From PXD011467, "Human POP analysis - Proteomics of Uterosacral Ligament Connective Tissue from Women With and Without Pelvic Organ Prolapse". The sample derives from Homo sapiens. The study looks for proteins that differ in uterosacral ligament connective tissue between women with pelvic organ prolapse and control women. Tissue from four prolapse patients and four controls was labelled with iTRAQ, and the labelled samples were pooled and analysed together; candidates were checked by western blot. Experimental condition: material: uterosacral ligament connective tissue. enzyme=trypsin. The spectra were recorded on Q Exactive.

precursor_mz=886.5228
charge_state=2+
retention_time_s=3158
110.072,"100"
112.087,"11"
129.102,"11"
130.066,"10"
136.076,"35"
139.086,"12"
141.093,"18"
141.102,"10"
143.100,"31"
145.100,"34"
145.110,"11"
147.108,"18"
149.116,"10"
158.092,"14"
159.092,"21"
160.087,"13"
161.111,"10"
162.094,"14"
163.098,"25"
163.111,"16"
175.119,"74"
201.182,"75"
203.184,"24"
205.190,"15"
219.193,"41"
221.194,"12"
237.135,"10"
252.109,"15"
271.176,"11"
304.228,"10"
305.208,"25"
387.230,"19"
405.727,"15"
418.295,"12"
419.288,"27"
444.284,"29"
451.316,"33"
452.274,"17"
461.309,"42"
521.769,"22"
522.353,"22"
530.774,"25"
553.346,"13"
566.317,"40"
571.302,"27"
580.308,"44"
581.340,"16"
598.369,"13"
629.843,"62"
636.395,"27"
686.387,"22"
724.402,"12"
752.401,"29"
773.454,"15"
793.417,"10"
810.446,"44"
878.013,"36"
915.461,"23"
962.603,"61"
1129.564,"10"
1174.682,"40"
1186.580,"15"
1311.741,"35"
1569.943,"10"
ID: (+304.21)-RHPDYSVVLLLR - 99%
Molecular formula: C74[13C]7H134N23[15N]O20 | Calculated monoisotopic mass: 1771.0411 Da | Explained intensity: 47% | Source protein: Albumin (ALB, P02768) | Protein positions: 361-372 | Precursor neutral mass: 1771.031 Da | Residues whose order the peaks leave open: P3-D4, Y5-S6
Matched peaks: 110.072 immonium H, 175.119 y1, 629.843 b8^2, 962.603 y8, 580.308 b7^2, 810.446 b4, 461.309 b1, 1174.682 y10, 878.013 p-NH3^2, 1311.741 y11, 136.076 immonium Y, 571.302 b7-H2O^2, 530.774 b6^2, 521.769 b6-H2O^2, 686.387 b9^2, 581.340 b2-NH3, 158.092 y1-NH3, 598.369 b2, 271.176 y2-NH3, 112.087 immonium R-NH3, 793.417 b4-NH3